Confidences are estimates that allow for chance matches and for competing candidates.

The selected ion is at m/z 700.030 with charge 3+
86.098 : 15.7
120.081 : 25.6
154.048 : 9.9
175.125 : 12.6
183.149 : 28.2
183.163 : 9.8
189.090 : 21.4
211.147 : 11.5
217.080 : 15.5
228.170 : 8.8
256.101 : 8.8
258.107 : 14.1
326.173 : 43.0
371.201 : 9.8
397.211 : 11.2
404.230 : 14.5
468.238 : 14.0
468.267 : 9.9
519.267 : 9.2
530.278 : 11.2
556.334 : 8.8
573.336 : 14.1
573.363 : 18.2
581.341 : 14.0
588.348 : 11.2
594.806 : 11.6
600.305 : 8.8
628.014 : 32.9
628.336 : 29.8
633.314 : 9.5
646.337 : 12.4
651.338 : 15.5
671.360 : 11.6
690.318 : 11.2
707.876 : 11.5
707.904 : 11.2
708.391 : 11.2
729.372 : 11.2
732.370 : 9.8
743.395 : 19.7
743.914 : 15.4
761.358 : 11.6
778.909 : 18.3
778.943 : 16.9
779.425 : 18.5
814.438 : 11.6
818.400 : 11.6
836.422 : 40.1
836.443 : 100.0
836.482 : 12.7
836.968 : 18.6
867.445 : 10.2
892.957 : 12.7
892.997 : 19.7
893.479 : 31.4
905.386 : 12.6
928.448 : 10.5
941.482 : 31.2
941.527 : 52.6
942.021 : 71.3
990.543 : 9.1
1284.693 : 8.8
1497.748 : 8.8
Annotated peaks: 573.336 -> y4; 530.278 -> y8^2+; 594.806 -> y9^2+; 651.338 -> y10^2+; 707.876 -> y11^2+; 743.395 -> y12^2+; 778.909 -> y13^2+; 836.422 -> y14^2+; 892.957 -> y15^2+; 941.482 -> y16^2+; 217.080 -> b2; 671.360 -> y5-NH3; 189.090 -> a2; 258.107 -> DAA internal; 468.238 -> PLDAA internal; 86.098 -> L/I immonium
Interpretation: SEPLDAAIIEEELDELRR [99%]
Formula: C89H148N24O34 | Calculated monoisotopic mass: 2097.0590 Da | From protein: Nesprin-1 (SYNE1, Q8NF91) | Residues: 8177-8194 | Residues whose order the peaks leave open: S1-E2, E11-D14, E15-R18

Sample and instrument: organism=Homo sapiens. The proteins were cleaved with trypsin. Instrument: TripleTOF 5600.